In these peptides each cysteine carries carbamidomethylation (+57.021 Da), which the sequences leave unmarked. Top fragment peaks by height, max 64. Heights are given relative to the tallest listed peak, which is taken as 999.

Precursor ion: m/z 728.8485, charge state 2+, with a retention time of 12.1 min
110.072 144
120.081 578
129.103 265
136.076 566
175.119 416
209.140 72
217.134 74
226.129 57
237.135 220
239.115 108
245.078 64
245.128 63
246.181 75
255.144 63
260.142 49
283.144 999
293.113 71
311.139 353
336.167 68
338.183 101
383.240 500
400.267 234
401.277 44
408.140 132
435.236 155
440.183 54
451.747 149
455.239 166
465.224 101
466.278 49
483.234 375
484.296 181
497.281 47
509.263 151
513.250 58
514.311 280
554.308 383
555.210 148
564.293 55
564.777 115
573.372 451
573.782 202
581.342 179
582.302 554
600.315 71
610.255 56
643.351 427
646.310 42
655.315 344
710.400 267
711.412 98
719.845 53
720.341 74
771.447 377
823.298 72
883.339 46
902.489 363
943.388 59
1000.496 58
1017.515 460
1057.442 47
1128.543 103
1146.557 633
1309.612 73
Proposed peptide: FYEDMKENPKR - 0.99
Mods: none
Elemental formula: C64H97N17O20S
Bond coverage: 9 of 10
Fragment annotation: 175.119 -> y1+; 400.267 -> y3+; 514.311 -> y4+; 643.351 -> y5+; 771.447 -> y6+; 902.489 -> y7+; 451.747 -> y7++; 1017.515 -> y8+; 509.263 -> y8++; 1146.557 -> y9+; 573.782 -> y9++; 1309.612 -> y10+; 655.315 -> y10++; 311.139 -> b2+; 440.183 -> b3+; 555.210 -> b4+; 943.388 -> b7+; 383.240 -> y3-NH3+; 497.281 -> y4-NH3+; 1000.496 -> y8-NH3+; 1128.543 -> y9-H2O+; 564.777 -> y9-H2O++; 646.310 -> y10-H2O++; 283.144 -> a2+; 719.845 -> parent-H2O++; 720.341 -> parent-NH3++; 245.078 -> internal ED; 260.142 -> internal MK; 293.113 -> internal YE; 408.140 -> internal YED; 120.081 -> F immonium; 136.076 -> Y immonium

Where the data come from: Taxonomy: Homo sapiens. Experimental condition: material: liver tissue; method: LC-MS/MS, Q Exactive HF. The method of fragmentation was HCD.